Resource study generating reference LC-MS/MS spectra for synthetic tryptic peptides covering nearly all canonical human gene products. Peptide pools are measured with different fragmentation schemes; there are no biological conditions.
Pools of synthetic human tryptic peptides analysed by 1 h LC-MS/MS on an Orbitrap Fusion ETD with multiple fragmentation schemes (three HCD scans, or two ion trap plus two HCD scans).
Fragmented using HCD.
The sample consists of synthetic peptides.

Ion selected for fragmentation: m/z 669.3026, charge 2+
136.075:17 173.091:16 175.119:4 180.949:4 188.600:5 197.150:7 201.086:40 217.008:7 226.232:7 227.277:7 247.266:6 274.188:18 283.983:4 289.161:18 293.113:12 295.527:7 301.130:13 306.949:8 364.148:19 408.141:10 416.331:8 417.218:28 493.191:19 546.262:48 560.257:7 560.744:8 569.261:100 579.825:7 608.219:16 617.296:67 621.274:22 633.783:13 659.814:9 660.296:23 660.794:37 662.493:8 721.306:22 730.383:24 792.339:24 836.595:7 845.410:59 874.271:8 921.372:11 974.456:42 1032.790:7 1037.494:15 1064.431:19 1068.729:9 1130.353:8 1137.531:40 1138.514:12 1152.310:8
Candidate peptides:
1. AEYEDLAEQNR (high)
Elemental formula: C55H84N16O23
Theoretical neutral mass: 1336.5895 Da
Mass error: +0.8 ppm
Bonds covered: 10 of 10
Precursor neutral mass: 1336.591 Da
Order taken from the database: none
Assigned peaks: [(136.075, "immonium Y"), (173.091, "a2"), (175.119, "y1"), (201.086, "b2"), (289.161, "y2"), (293.113, "int(EY)"), (364.148, "b3"), (408.141, "int(YED)"), (417.218, "y3"), (493.191, "b4"), (546.262, "y4"), (560.257, "y9-H2O 2+"), (560.744, "y9-NH3 2+"), (569.261, "y9 2+"), (608.219, "b5"), (617.296, "y5"), (633.783, "y10 2+"), (660.296, "parent-H2O 2+"), (660.794, "parent-NH3 2+"), (721.306, "b6"), (730.383, "y6"), (792.339, "b7"), (845.410, "y7"), (921.372, "b8"), (974.456, "y8")]